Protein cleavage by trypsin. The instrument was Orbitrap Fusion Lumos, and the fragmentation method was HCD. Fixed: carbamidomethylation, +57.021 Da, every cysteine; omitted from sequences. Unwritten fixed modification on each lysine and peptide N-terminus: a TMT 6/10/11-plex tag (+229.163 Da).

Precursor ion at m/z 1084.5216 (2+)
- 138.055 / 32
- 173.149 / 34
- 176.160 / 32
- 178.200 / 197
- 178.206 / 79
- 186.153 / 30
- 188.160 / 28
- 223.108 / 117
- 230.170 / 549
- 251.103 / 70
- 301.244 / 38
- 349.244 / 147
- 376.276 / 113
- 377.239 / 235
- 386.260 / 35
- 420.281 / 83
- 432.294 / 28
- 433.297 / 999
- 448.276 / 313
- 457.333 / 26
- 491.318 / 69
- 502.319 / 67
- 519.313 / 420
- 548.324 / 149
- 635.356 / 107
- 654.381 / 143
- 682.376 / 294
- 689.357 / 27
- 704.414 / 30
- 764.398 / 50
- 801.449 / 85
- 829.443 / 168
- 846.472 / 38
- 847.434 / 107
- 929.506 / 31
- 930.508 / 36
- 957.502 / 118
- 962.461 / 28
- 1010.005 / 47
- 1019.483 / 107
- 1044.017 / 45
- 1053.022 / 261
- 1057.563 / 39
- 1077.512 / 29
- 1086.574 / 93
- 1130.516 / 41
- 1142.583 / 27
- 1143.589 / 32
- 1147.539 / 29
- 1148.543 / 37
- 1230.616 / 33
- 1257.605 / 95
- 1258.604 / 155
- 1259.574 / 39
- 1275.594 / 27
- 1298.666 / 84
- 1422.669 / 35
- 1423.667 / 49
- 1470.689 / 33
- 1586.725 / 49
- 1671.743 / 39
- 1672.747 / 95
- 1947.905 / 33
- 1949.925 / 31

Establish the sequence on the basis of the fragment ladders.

Precursor m/z = 1084.5216, charge = 2+, neutral mass = 2167.029 Da.

y-ion ladder, read starting at the C-terminus, from H2O plus a proton (19.018):
y1 376.276: +357.258 = K(+229.16)
y2 433.297: +57.021 = G
y3 548.324: +115.027 = maybe D
y4 635.356: +87.032 = S
y5 764.398: +129.042 = E
Beyond the last y ion, up to the whole peptide (MH+): 1403.64 = a stretch of undetermined residues

b ladder, read from the N-terminal end, beginning with a proton (1.007):
b1 377.239: +376.232 = F with the terminal +229.16
b2 448.276: +71.037 = A
b3 519.313: +71.037 = A
b4 682.376: +163.063 = Y
b5 829.443: +147.067 = F
b6 957.502: +128.059 = Q
b8 1142.583: +185.081 = possibly A + N, or G + Q
b9 1257.605: +115.022 = D

Across the two ladders, b 1257.605 to the complement of y 764.398: 147.04 = M(+15.99)

From these steps alone: FAAYFQ(185.081 Da)DM(ox)ES(115.027 Da)GK.

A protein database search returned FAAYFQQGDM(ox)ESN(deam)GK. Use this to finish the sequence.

185.081 = QG (calculated 185.080)
115.027 = N(deam) (calculated 115.027)
Total: 2167.030 Da calculated, 2167.029 Da from the precursor.

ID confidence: very high
Peak labels: {"tag ion": 230.170, "a1": 349.244, "y1": 376.276, "b1": 377.239, "a2": 420.281, "y2": 433.297, "b2": 448.276, "a3": 491.318, "b3": 519.313, "y3": 548.324, "y4": 635.356, "a4": 654.381, "b4": 682.376, "y5": 764.398, "a5": 801.449, "b5": 829.443, "y6-CH4SO": 847.434, "a6": 929.506, "a6 isotope": 930.508, "b6": 957.502, "y7-CH4SO": 962.461, "y8-CH4SO": 1019.483, "b8": 1142.583, "b8 isotope": 1143.589, "y9-CH4SO": 1147.539, "y9-CH4SO isotope": 1148.543, "b9": 1257.605, "y10-CH4SO": 1275.594, "y11-CH4SO": 1422.669, "y11-CH4SO isotope": 1423.667, "b13-CH4SO": 1671.743}